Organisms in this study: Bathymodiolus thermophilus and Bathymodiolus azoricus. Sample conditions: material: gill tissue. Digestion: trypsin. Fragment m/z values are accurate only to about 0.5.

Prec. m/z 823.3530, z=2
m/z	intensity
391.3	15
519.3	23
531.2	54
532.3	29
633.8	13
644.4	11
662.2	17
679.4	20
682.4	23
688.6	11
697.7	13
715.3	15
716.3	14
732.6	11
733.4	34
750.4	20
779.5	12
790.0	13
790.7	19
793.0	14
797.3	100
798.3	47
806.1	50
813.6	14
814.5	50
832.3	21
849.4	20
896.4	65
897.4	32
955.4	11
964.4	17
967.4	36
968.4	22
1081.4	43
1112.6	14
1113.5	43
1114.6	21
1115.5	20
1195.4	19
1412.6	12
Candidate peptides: {"AYDTNNAVDYQDEK": "99%"}
Formula: C69H100N18O29
Matched intensity: 57%
Backbone bonds with an ion: 8 of 13
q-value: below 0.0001
Residues whose order the peaks leave open: A1-T4, D12-K14
Explained peaks:
- 391.3: y3
- 519.3: y4
- 662.2: b6-NH3
- 679.4: b6
- 682.4: y5
- 750.4: b7
- 797.3: y6
- 798.3: y6 13C
- 814.5: precursor-H2O^2
- 832.3: b8-NH3
- 849.4: b8
- 896.4: y7
- 897.4: y7 13C
- 964.4: b9
- 967.4: y8
- 968.4: y8 13C
- 1081.4: y9
- 1195.4: y10